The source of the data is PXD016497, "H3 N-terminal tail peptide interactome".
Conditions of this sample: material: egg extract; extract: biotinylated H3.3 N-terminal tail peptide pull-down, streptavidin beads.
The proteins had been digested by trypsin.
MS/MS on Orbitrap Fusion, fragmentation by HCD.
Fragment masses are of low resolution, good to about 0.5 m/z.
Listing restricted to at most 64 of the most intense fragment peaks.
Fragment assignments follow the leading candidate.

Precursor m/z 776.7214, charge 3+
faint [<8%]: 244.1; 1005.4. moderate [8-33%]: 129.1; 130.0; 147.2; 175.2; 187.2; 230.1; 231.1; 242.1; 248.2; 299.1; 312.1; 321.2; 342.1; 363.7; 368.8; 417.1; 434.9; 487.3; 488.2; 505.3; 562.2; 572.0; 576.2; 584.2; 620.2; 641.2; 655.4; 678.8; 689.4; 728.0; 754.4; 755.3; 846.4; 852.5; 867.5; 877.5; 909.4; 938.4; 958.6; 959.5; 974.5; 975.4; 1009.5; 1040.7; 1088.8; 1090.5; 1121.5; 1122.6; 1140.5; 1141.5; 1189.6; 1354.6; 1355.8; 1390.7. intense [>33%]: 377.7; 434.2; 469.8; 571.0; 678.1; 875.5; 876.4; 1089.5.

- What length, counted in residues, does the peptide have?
  The peptide has 21 residues.

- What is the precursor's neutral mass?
  2327.142 Da, where the mass equals 3 times (m/z − 1.00728).

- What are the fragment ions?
  * 147.2 = y1
* 248.2 = y2
* 505.3 = y4
* 576.2 = y5
* 689.4 = y6
* 875.5 = y8
* 974.5 = y9
* 1089.5 = y10
* 1390.7 = y13
* 417.1 = b3
* 641.2 = b5
* 321.2 = b5^2
* 754.4 = b6
* 377.7 = b6^2
* 867.5 = b7
* 434.2 = b7^2
* 938.4 = b8
* 469.8 = b8^2
* 1140.5 = b10
* 571.0 = b10^2
* 620.2 = b11^2
* 1354.6 = b12
* 678.1 = b12^2
* 129.1 = y1-H2O
* 244.1 = y4-H2O^2
* 488.2 = y4-NH3 or y9^2
* 975.4 = y9 isotope
* 1090.5 = y10 isotope
* 1141.5 = b10 isotope

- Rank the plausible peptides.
  MREHSLLASDVDVGELAQETK (secure, 99%)